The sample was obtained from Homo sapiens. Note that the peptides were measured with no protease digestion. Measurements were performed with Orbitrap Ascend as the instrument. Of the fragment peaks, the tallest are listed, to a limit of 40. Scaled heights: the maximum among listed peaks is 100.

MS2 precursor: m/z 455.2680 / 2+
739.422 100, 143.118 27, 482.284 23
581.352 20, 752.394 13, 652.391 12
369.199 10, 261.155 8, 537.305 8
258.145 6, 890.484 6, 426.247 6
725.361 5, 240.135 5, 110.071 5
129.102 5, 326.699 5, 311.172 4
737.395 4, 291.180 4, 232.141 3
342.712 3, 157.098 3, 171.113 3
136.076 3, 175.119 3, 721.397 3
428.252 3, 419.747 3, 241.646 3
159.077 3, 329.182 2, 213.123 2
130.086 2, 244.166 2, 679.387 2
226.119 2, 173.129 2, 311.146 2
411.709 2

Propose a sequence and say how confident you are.
AVSAVIHGR
Match probability: 0.99

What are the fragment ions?
739.422 → y7
143.118 → a2
482.284 → y4
581.352 → y5
652.391 → y6
369.199 → y3
258.145 → b3
240.135 → b3-H2O
110.071 → imm. H
326.699 → y6^2+
311.172 → b4-H2O
291.180 → y5^2+
232.141 → y2
171.113 → b2
175.119 → y1
428.252 → b5
419.747 → y8^2+
241.646 → y4^2+
159.077 → int(SA)
329.182 → b4

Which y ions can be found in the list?
y1, y2, y3, y4, y5, y6, y7 and y8.